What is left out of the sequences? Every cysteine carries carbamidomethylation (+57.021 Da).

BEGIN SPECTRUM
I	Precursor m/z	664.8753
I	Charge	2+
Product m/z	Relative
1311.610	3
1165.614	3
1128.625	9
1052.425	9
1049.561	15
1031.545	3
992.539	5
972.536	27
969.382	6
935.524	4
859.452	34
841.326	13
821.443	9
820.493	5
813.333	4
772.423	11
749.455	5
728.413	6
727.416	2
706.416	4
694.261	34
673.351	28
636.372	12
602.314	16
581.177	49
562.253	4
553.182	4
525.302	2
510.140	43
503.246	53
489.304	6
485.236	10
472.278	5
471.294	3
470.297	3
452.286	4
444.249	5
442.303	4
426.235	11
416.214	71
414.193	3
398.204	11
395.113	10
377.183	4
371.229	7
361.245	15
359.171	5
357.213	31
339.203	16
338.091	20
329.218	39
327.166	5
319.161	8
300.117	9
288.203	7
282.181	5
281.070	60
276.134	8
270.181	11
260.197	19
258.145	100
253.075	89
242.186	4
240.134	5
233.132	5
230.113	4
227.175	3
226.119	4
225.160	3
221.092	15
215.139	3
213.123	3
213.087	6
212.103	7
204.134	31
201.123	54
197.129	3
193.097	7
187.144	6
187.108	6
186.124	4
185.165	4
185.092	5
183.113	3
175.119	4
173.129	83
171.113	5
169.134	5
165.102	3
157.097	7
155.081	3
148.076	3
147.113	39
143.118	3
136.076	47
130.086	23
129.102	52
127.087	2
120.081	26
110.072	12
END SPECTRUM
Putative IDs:
* SLGVISVAVSPDGK - 0.99
PTMs: none
Formula: C58H101N15O20
Cleavages seen: 12 of 13
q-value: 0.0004
Specificity: one end was not made by the enzyme
Order taken from the database: S1-L2
Matched peaks: 147.113 = y1, 204.134 = y2, 319.161 = y3, 416.214 = y4, 503.246 = y5, 602.314 = y6, 673.351 = y7, 772.423 = y8, 859.452 = y9, 972.536 = y10, 1128.625 = y12, 201.123 = b2, 258.145 = b3, 357.213 = b4, 470.297 = b5, 129.102 = y1-H2O, 130.086 = y1-NH3, 186.124 = y2-H2O, 187.108 = y2-NH3, 398.204 = y4-H2O, 485.236 = y5-H2O, 183.113 = b2-H2O, 240.134 = b3-H2O, 339.203 = b4-H2O, 452.286 = b5-H2O, 173.129 = a2, 329.218 = a4, 442.303 = a5, 143.118 = LG-CO internal, 157.097 = GV internal, 171.113 = LG internal, 185.092 = SP internal, 213.087 = PD internal, 270.181 = LGV internal, 300.117 = SPD internal, 371.229 = ISVA internal

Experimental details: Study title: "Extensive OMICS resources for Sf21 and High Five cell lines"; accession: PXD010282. The study covers Spodoptera frugiperda and Trichoplusia ni. Recorded for this sample: strain: Sf21; material: cells; extract: tryptic peptides, high pH reversed-phase prefractionated; method: MaxQuant Andromeda peak list, HCD FTMS. The peptides come from proteins digested with trypsin. The peak lists were processed by MaxQuant, which moves fragments of known charge to their 1+ m/z.